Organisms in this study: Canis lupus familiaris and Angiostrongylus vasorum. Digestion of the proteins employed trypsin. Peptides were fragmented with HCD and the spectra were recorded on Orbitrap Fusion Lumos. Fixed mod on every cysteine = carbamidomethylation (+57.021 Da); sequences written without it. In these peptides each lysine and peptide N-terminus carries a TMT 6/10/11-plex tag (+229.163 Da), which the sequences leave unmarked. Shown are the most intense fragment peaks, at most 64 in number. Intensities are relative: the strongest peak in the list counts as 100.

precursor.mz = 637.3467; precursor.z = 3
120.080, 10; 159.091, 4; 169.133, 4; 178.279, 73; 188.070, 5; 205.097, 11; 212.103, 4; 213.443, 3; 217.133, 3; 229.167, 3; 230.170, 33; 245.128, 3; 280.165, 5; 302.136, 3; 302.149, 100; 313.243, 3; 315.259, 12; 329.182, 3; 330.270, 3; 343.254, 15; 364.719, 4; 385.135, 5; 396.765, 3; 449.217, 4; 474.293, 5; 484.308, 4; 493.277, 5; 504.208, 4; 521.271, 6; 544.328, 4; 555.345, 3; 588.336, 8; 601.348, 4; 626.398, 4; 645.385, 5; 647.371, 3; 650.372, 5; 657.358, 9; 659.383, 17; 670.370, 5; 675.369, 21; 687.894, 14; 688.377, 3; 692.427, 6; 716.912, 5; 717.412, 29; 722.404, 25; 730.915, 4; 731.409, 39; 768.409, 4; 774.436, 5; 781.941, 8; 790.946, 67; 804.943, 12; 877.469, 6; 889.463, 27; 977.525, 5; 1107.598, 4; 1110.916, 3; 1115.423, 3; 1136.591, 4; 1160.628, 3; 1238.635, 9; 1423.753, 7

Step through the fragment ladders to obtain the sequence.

The precursor ion at m/z 637.3467 carries charge 3+, so its neutral mass is 1909.018 Da.

Take water plus a proton (19.018) as the start and read the y series from the C-terminus:
y1 205.097: +186.079 = W
y2 302.149: +97.052 = P
y3 449.217: +147.068 = F
y? 1136.591: +687.374 = a gap, not read here
From the last y ion to the whole peptide (MH+): 773.43 = a gap, not read here

For the b series, read from the N-terminus and start from a proton (1.007):
b1 343.254: +342.247 = L/I with the terminal +229.16
b2 474.293: +131.039 = M
b? 588.336: +114.043 = possibly N, or G + G
b? 675.369: +87.033 = S
b? 774.436: +99.067 = V
b? 889.463: +115.027 = D

Given the precursor mass, the b ion at 889.463 and the y ion at 449.217 break bonds that are 572.35 apart: a gap, not read here

Sequence with mass gaps: LM(114.043 Da)SVD(572.35 Da)FPW. L is written for L/I.

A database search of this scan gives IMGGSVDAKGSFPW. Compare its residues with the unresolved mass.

The gap of 114.043 is GG, calculated 114.043.
The gap of 572.35 is AK[+229.1629]GS, calculated 572.349.
Total: 1909.017 Da calculated, 1909.018 Da from the precursor.

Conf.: 99%
Fragment matches: 205.097 is y1, 302.149 is y2, 449.217 is y3, 1136.591 is y8, 343.254 is b1, 474.293 is b2, 588.336 is b4, 675.369 is b5, 774.436 is b6, 889.463 is b7, 659.383 is b9 2+, 687.894 is b10 2+, 731.409 is b11 2+, 804.943 is b12 2+, 657.358 is b5-H2O, 650.372 is b9-H2O 2+, 722.404 is b11-H2O 2+, 315.259 is a1, 647.371 is a5, 217.133 is FP-CO internal, 245.128 is FP internal, 302.136 is SVD internal, 544.328 is DAK internal, 601.348 is DAKG internal, 120.080 is Imm-F, 159.091 is Imm-W, 230.170 is cleaved tag